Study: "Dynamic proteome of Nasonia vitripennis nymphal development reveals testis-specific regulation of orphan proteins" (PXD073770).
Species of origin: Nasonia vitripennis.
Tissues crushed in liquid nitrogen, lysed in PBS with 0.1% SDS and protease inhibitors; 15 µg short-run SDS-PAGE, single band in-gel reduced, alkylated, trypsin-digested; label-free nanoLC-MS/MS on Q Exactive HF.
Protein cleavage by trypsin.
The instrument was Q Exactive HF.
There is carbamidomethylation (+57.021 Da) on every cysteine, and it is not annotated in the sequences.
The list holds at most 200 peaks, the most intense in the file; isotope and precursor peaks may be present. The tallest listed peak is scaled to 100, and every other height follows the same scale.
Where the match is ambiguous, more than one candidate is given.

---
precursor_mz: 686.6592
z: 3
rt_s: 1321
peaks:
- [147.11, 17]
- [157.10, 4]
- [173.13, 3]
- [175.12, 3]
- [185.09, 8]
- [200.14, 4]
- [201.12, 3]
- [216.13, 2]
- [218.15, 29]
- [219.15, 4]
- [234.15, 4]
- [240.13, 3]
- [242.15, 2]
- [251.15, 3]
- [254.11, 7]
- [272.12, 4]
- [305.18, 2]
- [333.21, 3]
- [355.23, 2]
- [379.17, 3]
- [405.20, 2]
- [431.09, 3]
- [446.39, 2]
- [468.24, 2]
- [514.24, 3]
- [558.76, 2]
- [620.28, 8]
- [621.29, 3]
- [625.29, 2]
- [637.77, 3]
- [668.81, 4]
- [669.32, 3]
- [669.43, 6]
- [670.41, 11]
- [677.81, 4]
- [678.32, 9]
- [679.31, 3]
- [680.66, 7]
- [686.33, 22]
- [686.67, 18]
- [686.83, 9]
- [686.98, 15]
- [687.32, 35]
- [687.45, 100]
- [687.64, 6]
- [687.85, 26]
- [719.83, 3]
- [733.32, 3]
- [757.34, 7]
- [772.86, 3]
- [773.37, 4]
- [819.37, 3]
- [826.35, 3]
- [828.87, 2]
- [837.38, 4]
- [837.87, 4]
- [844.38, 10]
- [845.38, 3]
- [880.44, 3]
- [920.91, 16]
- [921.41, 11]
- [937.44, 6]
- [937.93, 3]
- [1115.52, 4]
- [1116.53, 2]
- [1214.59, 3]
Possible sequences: {"SPSIEKEGATDVSHSEADAK": 0.99}
Modified residues: none | Molecular formula: C84H136N24O36 | Error: +0.4 ppm | Matched intensity: 36% | Observed mass: 2056.956 Da | Residues the ladder does not order: S1-P2, K6-D11, S15-D18
Fragment assignments: 147.11 -> y1, 157.10 -> a2, 185.09 -> b2, 200.14 -> y2-H2O, 201.12 -> y2-NH3, 218.15 -> y2, 219.15 -> y2 13C, 254.11 -> b3-H2O, 272.12 -> b3, 379.17 -> y7^2, 514.24 -> b5, 620.28 -> y6, 621.29 -> y6 13C, 625.29 -> y18^3, 680.66 -> p-H2O^3, 719.83 -> b14^2, 757.34 -> y7, 772.86 -> y15^2, 773.37 -> y15^2 13C, 819.37 -> b16-NH3^2, 826.35 -> y8-H2O, 828.87 -> y16-NH3^2, 837.38 -> y16^2, 844.38 -> y8, 845.38 -> y8 13C, 920.91 -> b18^2, 921.41 -> b18^2 13C, 937.44 -> y18^2, 1115.52 -> b11, 1214.59 -> b12